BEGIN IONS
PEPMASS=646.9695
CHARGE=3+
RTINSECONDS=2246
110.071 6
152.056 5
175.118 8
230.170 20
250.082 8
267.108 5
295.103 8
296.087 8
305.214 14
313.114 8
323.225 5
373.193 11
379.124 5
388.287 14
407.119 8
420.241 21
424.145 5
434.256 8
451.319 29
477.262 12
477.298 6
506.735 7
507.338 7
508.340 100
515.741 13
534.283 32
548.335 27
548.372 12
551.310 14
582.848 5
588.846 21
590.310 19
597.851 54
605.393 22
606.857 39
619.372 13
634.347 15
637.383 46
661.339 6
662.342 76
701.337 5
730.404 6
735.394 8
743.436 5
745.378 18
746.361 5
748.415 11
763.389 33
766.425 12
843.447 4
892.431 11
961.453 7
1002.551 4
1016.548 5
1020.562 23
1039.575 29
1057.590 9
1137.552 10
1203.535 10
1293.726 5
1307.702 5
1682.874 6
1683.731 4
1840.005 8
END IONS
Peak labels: 451.319: y1; 508.340: y2; 637.383: y3; 766.425: y4; 420.241: b1; 477.262: b2; 534.283: b3; 662.342: b4; 763.389: b5; 892.431: b6; 619.372: y3-H2O; 748.415: y4-H2O; 745.378: b5-H2O; 746.361: b5-NH3; 961.453: b7-H3PO4; 634.347: a4; 735.394: a5; 305.214: whole tag
Potential peptides:
1. [TMTpro]-DGGQTES[Phospho]NEEGK[TMTpro]	confident, 99%
Molecular formula: C63[13C]14H126N17[15N]4O34P
Calculated mass: 1937.8865 Da
Error: +0.1 ppm
Bond coverage: 10 of 11
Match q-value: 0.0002
Precursor neutral mass: 1937.887 Da
Stretches of unproven order: S7-N8

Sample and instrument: The sample is from Mus musculus. The sample: material: chondrocytes; extract: phosphopeptide enriched (Fe-NTA); fraction: 04. The proteins were cleaved with trypsin. Note that the instrument was Orbitrap Fusion Lumos.